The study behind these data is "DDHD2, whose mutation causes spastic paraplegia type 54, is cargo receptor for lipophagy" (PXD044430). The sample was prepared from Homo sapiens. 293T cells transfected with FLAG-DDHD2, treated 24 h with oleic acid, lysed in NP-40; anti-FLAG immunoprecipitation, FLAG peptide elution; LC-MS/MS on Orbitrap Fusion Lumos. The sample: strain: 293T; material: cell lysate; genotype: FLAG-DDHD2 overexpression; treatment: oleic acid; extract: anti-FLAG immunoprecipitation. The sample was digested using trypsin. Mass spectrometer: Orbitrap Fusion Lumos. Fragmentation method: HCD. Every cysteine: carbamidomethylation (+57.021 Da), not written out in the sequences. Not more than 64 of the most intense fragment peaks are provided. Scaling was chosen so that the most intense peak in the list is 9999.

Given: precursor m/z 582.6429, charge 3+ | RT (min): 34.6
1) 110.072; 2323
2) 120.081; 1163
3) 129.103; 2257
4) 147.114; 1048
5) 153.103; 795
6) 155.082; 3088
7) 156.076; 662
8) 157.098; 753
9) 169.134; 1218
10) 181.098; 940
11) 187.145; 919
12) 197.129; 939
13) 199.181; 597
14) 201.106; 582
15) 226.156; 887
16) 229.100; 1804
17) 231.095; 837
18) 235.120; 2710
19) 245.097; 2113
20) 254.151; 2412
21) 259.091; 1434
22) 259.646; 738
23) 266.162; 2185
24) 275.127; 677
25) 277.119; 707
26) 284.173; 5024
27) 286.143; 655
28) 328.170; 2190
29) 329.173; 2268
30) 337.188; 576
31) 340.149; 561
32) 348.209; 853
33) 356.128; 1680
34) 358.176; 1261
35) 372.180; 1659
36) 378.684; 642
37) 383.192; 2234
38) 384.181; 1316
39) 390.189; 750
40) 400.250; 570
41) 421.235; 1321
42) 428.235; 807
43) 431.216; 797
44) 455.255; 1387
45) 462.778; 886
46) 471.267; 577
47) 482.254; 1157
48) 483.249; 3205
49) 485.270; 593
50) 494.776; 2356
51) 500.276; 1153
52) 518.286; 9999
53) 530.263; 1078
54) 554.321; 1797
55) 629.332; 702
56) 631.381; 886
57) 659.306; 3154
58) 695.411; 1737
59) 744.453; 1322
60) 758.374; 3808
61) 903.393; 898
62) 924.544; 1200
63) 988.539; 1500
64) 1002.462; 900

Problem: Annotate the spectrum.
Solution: y1 +K at 147.114 | y2 +H at 284.173 | y3 +H at 421.235 | y4 +P at 518.286 | y4²⁺ at 259.646 | y6 +LI at 744.453 | y8 +PM(ox) at 988.539 | y8²⁺ at 494.776 | b2 +VP at 197.129 | b3 +G at 254.151 | b6 +VEF at 629.332 | b7 +E at 758.374 | b9 +PM(ox) at 1002.462 | y1-H2O at 129.103 | y2-H2O at 266.162 | y4-H2O at 500.276 | y8-CH4SO at 924.544 | y8-CH4SO²⁺ at 462.778 | a2 at 169.134 | a3 at 226.156 | int GVE at 286.143 | int PHH at 372.180 | int PGVE at 383.192 | int PM(ox)LI at 471.267 | int PGVEF at 530.263 | int PGVEFE at 659.306 | imm(H) at 110.072 | imm(F) at 120.081

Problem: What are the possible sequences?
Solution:
1. VPGVEFEPM(ox)LIPHHK - near certain, 98%

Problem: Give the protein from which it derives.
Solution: Triacylglycerol hydrolase DDHD2 (DDHD2, O94830), residues 552 to 566.

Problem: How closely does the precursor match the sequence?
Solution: The deviation from the calculated m/z of 582.6396 is +5.6 ppm.

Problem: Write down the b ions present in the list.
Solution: b2, b3, b6, b7 and b9.

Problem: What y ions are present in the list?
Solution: y1, y2, y3, y4, y6 and y8.